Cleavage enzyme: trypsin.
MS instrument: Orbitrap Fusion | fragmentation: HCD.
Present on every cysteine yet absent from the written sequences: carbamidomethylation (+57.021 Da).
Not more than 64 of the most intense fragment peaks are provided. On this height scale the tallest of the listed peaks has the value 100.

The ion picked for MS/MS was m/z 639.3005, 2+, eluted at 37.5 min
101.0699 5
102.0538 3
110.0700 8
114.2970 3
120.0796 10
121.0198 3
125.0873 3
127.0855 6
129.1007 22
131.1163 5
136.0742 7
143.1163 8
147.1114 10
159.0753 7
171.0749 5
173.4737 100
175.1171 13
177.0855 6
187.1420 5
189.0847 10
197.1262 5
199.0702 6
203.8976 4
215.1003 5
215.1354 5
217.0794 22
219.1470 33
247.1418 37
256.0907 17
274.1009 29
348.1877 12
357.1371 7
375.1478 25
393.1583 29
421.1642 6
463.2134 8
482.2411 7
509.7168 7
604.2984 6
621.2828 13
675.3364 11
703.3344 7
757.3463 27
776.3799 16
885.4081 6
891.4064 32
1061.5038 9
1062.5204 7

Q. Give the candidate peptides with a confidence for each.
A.
1. DTGLDTAAQTER (firm)

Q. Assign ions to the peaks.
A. 891.4064 y8; 274.1009 b3; 217.0794 b2; 256.0907 b3-H2O; 776.3799 y7; 175.1171 y1; 675.3364 y6; 189.0847 a2; 1061.5038 y10; 604.2984 y5; 199.0702 b2-H2O; 101.0699 immonium Q; 102.0538 immonium E

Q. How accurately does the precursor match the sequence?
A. Referenced to the computed m/z of 639.3020, the error is -2.4 ppm.

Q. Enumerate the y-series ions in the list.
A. y1, y5, y6, y7, y8 and y10.